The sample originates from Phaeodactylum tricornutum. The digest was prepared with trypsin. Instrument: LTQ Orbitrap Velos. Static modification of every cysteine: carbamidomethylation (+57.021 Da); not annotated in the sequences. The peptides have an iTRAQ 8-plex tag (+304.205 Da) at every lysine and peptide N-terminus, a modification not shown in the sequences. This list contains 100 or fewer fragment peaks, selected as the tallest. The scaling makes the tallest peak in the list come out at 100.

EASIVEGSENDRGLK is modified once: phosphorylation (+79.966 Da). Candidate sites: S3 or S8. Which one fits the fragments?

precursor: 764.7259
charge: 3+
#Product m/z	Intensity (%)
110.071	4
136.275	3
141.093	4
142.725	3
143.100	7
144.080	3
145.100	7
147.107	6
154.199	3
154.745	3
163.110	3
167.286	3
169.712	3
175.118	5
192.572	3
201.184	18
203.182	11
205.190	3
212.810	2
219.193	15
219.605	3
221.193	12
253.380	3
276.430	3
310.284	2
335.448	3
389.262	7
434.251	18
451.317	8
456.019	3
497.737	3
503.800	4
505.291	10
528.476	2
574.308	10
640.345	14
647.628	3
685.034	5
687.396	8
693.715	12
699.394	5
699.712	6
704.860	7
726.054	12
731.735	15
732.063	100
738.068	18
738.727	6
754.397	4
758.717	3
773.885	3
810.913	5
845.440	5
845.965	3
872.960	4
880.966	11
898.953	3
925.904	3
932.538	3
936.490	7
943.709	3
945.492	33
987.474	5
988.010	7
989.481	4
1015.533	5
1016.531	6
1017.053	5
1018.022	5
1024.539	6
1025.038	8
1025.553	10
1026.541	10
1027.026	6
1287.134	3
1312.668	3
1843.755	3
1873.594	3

The modification is on S3: EAS[Phospho]IVEGSENDRGLK. ion(s): y9++ at 640.345, y10++ at 704.860 and y11++ at 754.397 | fits: S3 | does not fit: S8.

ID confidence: secure, 99%
Peaks accounted for: y4++ = 389.26; b1+ = 434.25; y1+ = 451.32; y6++ = 503.80; b2+ = 505.29; b3-H3PO4+ = 574.31; y9++ = 640.35; b4-H3PO4+ = 687.40; y10++ = 704.86; precursor-H3PO4+++ = 732.06; y11++ = 754.40; precursor-H2O+++ = 758.72; y13-H3PO4++ = 845.44; y14-H3PO4++ = 880.97